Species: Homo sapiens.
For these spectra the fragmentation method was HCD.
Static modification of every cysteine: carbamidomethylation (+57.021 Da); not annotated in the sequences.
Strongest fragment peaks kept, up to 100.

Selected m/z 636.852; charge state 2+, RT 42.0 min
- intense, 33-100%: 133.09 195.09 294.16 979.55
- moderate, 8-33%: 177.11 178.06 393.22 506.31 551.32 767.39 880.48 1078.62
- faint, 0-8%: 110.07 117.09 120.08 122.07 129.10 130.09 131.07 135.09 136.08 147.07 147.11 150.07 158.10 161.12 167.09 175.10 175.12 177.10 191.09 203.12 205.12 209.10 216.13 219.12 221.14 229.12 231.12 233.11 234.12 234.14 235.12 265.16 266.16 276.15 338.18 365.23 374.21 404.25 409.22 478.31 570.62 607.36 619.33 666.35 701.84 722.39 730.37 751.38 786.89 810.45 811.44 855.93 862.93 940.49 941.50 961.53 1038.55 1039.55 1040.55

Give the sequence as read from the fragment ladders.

For precursor m/z 636.852 and charge 2+: neutral mass 1271.689 Da.

y ladder from the C-terminus, baseline water + proton = 19.018:
y1 147.11: +128.09 = K
y2 234.14: +87.03 = S
y4 404.25: +170.11 = a gap consistent with A + V, or G + L/I
y5 551.32: +147.07 = F
y6 666.35: +115.03 = D
y7 767.39: +101.04 = T
y8 880.48: +113.09 = L/I
y9 979.55: +99.07 = V
y10 1078.62: +99.07 = V
From the final y ion to the whole peptide (MH+): 194.08 = a gap consistent with G + H

Series: b; read from: N-terminus; start: a proton (1.007):
b2 195.09: +194.08 = a gap consistent with G + H
b3 294.16: +99.07 = V
b4 393.22: +99.06 = V
b5 506.31: +113.09 = L/I
b6 607.36: +101.05 = T
b7 722.39: +115.03 = D
b ion 1039.55: +317.16 = a gap (residues unknown)
From the last b ion up to MH+ less water: 215.14 = a gap consistent with K + S

These steps get as far as [194.08]VVLTDF[170.11]SK, leaving the gaps open. L = Leu or Ile.

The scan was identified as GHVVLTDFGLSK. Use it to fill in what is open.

GH accounts for the 194.08 gap (calc. 194.080).
GL accounts for the 170.11 gap (calc. 170.106).
Whole peptide: calculated 1271.687 Da, measured 1271.689.

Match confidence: very strong, 99%
Peak annotations:
imm H 110.07
imm F 120.08
y_1-18 129.10
y_1-17 130.09
y_1 147.11
a_2 167.09
b_2 195.09
y_2-18 216.13
y_2 234.14
a_3 266.16
b_3-18 276.15
b_3 294.16
a_4 365.23
b_4 393.22
y_4 404.25
a_5 478.31
b_5 506.31
y_5 551.32
b_6 607.36
y_6 666.35
b_7 722.39
y_7 767.39
y_8 880.48
y_9 979.55
b_10 1039.55
y_10 1078.62